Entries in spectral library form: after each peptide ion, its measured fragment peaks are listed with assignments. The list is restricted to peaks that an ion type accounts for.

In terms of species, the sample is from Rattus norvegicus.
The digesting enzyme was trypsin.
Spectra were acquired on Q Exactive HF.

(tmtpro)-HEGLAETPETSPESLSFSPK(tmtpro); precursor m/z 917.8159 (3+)
mz[110.071]=7.3 <imm(H)>
mz[120.081]=2.6 <imm(F)>
mz[157.097]=1.8 <int(SP-CO)>
mz[185.092]=2.9 <int(SP)>
mz[199.108]=7.1 <int(TP)>
mz[227.103]=17.5 <int(PE)>
mz[235.108]=1.8 <int(SF)>
mz[286.140]=2.0 <int(TSP)>
mz[296.124]=11.1 <int(SPE-H2O)>
mz[305.214]=7.3 <whole tag>
mz[310.141]=9.3 <int(ETP-H2O)>
mz[314.135]=14.6 <int(SPE)>
mz[328.150]=7.6 <int(ETP)>
mz[401.166]=1.8 <int(SPES)>
mz[414.278]=2.1 <a1>
mz[415.182]=5.0 <int(PETS)>
mz[427.218]=2.4 <int(PESL)>
mz[442.273]=10.6 <b1>
mz[451.320]=21.2 <y1>
mz[514.251]=3.5 <int(PESLS)>
mz[548.373]=100.0 <y2>
mz[571.316]=9.9 <b2>
mz[617.394]=3.1 <y3-H2O>
mz[628.338]=15.1 <b3>
mz[635.405]=45.6 <y3>
mz[713.426]=13.7 <a4>
mz[741.421]=29.5 <b4>
mz[782.472]=28.8 <y4>
mz[812.458]=32.1 <b5>
mz[851.496]=3.1 <y5-H2O>
mz[869.504]=47.8 <y5>
mz[913.507]=6.1 <a6>
mz[941.501]=57.4 <b6>
mz[982.591]=7.6 <y6>
mz[1014.555]=8.2 <a7>
mz[1024.538]=43.8 <b7-H2O>
mz[1042.549]=75.0 <b7>
mz[1069.622]=9.3 <y7>
mz[1139.603]=4.5 <b8>
mz[1198.668]=3.0 <y8>
mz[1240.653]=5.5 <a9>
mz[1268.647]=29.2 <b9>
mz[1277.709]=3.5 <y9-H2O>
mz[1295.719]=20.5 <y9>
mz[1341.699]=4.9 <a10>
mz[1351.681]=17.8 <b10-H2O>
mz[1369.694]=13.4 <b10>
mz[1382.751]=2.3 <y10>
mz[1428.730]=4.1 <a11>
mz[1438.714]=29.8 <b11-H2O>
mz[1456.724]=20.0 <b11>
mz[1682.817]=4.8 <b13>
mz[1709.890]=1.9 <y13>
mz[1751.838]=8.2 <b14-H2O>
mz[1769.853]=2.4 <b14>
mz[1951.961]=4.3 <b16-H2O>
Probability: 99%

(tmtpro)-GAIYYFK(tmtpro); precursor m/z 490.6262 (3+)
mz[120.081]=25.8 <imm(F)>
mz[136.075]=100.0 <imm(Y)>
mz[305.214]=3.1 <whole tag>
mz[362.236]=4.7 <b1>
mz[405.278]=5.1 <a2>
mz[433.272]=32.3 <b2>
mz[451.319]=36.6 <y1>
mz[518.362]=9.3 <a3>
mz[546.356]=53.6 <b3>
mz[598.388]=34.9 <y2>
mz[681.425]=7.9 <a4>
mz[709.420]=34.3 <b4>
mz[761.451]=8.8 <y3>
mz[844.488]=2.2 <a5>
mz[872.483]=3.4 <b5>
Probability: 99%

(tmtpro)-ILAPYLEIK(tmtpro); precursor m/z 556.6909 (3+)
mz[136.076]=7.3 <imm(Y)>
mz[215.139]=5.8 <int(LE-CO)>
mz[233.128]=10.1 <int(PY-CO)>
mz[243.134]=4.7 <int(LE)>
mz[261.123]=7.4 <int(PY)>
mz[305.214]=7.6 <whole tag>
mz[374.207]=2.4 <int(PYL)>
mz[390.303]=6.0 <a1>
mz[451.320]=59.7 <y1>
mz[503.250]=2.0 <int(PYLE)>
mz[531.382]=26.4 <b2>
mz[564.404]=28.1 <y2>
mz[574.424]=2.9 <a3>
mz[602.419]=100.0 <b3>
mz[675.436]=5.2 <y3-H2O>
mz[693.446]=20.2 <y3>
mz[699.472]=8.0 <b4>
mz[806.530]=7.8 <y4>
mz[834.540]=9.6 <a5>
mz[862.535]=42.4 <b5>
mz[969.592]=1.5 <y5>
mz[975.619]=2.8 <b6>
mz[1104.662]=3.1 <b7>
Probability: 99%

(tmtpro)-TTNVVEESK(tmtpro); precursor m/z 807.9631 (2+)
mz[305.215]=80.2 <whole tag>
mz[378.268]=5.2 <a1>
mz[406.262]=38.4 <b1>
mz[451.320]=100.0 <y1>
mz[507.309]=5.7 <b2>
mz[538.352]=45.2 <y2>
mz[621.355]=55.6 <b3>
mz[667.395]=40.6 <y3>
mz[692.426]=13.4 <a4>
mz[720.423]=72.3 <b4>
mz[778.427]=9.9 <y4-H2O>
mz[796.437]=54.2 <y4>
mz[819.489]=28.6 <b5>
mz[895.504]=47.8 <y5>
mz[948.533]=25.0 <b6>
mz[949.536]=29.2 <b6 M+1>
mz[994.575]=7.9 <y6>
mz[995.578]=9.5 <y6 M+1>
mz[1077.575]=37.3 <b7>
mz[1164.611]=27.5 <b8>
mz[1209.663]=22.4 <y8>
Probability: 99%

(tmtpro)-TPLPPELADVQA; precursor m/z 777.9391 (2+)
mz[185.128]=1.3 <int(LA)>
mz[187.108]=3.9 <int(DV-CO)>
mz[195.113]=2.9 <int(PP)>
mz[200.103]=15.4 <y2-H2O>
mz[201.087]=12.5 <y2-NH3>
mz[215.102]=1.8 <int(DV)>
mz[218.113]=7.1 <y2>
mz[227.102]=2.3 <int(PE)>
mz[228.134]=3.8 <int(VQ)>
mz[300.155]=3.6 <y3-NH3>
mz[305.214]=3.3 <whole tag>
mz[317.182]=1.0 <y3>
mz[324.155]=17.8 <int(PPE)>
mz[340.186]=1.9 <int(PEL)>
mz[378.267]=1.5 <a1>
mz[406.262]=19.8 <b1>
mz[437.239]=8.3 <int(LPPE)>
mz[485.304]=1.1 <b2-H2O>
mz[508.276]=4.9 <int(PPELA)>
mz[526.250]=4.8 <int(PELAD)>
mz[588.404]=15.7 <a3>
mz[598.387]=1.3 <b3-H2O>
mz[616.398]=100.0 <b3>
mz[623.303]=39.4 <int(PPELAD)>
mz[713.451]=8.1 <b4>
mz[911.551]=1.1 <a6>
mz[921.460]=2.3 <y9-H2O>
mz[939.476]=2.5 <y9>
mz[939.546]=21.2 <b6>
mz[1052.631]=4.0 <b7>
mz[1123.668]=1.3 <b8>
mz[1238.696]=7.6 <b9>
Probability: 99%